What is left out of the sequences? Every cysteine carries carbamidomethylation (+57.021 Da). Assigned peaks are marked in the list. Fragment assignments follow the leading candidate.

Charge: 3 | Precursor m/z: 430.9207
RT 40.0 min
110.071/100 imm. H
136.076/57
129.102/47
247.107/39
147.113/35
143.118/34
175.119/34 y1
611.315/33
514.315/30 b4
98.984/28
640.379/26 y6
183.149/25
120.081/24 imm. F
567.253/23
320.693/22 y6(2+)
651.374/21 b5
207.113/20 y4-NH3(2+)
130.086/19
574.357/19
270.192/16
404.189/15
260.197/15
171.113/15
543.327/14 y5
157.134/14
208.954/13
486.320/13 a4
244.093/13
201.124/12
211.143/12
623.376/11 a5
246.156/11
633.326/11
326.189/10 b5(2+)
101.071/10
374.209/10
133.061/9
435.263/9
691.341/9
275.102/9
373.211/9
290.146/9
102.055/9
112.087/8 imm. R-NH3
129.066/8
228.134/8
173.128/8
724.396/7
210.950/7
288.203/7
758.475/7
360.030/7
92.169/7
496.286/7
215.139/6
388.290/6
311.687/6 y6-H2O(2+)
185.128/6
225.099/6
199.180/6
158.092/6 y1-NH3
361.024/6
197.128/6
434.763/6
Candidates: {"RFPLHPLTGPR": 0.90}
Modifications: none
Error: +3.6 ppm
Intensity explained: 33%
Bonds covered: 4 of 10
Measured neutral mass: 1289.740 Da
Order not shown by the fragments: R1-L4, L7-P10

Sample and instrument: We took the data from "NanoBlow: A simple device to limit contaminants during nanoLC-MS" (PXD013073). This sample is of Mus musculus origin. Sample details: material: brain tryptic digest; dose: 100 ng peptide injected. Digestion was done with trypsin. Measured on Q Exactive (HCD).